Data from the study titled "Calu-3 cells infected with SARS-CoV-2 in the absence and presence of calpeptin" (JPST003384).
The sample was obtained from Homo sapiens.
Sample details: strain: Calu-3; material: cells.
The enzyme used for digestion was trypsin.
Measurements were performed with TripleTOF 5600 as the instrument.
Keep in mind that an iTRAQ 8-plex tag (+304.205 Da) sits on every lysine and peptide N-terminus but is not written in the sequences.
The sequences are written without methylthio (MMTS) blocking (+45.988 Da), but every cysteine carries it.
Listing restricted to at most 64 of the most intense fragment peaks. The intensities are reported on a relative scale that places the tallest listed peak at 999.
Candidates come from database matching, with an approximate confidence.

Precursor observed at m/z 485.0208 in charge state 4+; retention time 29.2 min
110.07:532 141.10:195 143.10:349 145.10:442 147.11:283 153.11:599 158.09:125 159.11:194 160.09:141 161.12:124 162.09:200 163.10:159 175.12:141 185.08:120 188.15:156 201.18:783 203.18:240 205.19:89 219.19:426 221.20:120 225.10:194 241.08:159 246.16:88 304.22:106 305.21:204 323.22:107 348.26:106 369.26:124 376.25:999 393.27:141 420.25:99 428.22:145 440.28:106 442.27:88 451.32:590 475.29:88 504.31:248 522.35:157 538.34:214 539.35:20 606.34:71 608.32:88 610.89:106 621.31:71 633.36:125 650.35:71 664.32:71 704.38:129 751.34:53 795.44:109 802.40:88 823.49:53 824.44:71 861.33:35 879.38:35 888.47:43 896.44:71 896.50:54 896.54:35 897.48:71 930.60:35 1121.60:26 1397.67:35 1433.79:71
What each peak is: y1 451.32, y2 538.34, y4 795.44, y5 896.50, b1 376.25, b2 504.31, b3 633.36, b4 704.38, a1 348.26, H immonium 110.07, tag ion 305.21
Interpretation: AQEALSHTEQSK
Estimated probability: 99%
Formula: C68[13C]14H137N23[15N]2O28 | Mass error: +3.4 ppm | Explained intensity: 30% | Bonds covered: 8 of 11 | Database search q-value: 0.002 | From protein: Huntingtin-interacting protein 1-related protein (HIP1R, O75146) | Organism: Homo sapiens | Observed mass: 1936.054 Da | Order not shown by the fragments: L5-H7, E9-Q10